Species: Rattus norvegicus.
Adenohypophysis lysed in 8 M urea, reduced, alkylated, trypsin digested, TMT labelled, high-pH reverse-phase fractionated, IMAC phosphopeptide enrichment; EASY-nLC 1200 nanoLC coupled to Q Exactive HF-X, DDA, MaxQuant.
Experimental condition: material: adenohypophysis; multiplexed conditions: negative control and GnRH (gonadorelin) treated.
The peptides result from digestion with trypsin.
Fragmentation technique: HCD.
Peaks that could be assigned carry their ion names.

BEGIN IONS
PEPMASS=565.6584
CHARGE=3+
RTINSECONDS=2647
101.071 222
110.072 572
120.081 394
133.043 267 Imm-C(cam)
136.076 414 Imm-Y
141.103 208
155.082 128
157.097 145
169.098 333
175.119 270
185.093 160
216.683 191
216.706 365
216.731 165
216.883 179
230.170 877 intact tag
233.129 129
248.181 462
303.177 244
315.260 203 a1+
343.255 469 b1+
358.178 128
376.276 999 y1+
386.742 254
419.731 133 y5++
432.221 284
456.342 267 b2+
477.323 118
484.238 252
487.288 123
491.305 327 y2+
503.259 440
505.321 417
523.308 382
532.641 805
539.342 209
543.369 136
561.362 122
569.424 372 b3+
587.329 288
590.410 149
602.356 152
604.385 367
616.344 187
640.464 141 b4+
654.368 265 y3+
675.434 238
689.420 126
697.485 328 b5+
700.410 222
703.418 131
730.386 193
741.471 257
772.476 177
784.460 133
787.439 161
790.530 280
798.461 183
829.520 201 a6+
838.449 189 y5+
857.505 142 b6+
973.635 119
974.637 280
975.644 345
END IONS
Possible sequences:
1. [TMT6plex]-ILLAGC[Carbamidomethyl]PSYDK[TMT6plex] - 0.99
Chemical formula: C71[13C]8H129N15[15N]2O21S
Theoretical neutral mass: 1693.9479 Da
Error: +3.2 ppm
Backbone bonds with an ion: 9 of 10
Protein: Bifunctional UDP-N-acetylglucosamine 2-epimerase/N-acetylmannosamine kinase (Gne, O35826)
Organism: Rattus norvegicus
Observed mass: 1693.953 Da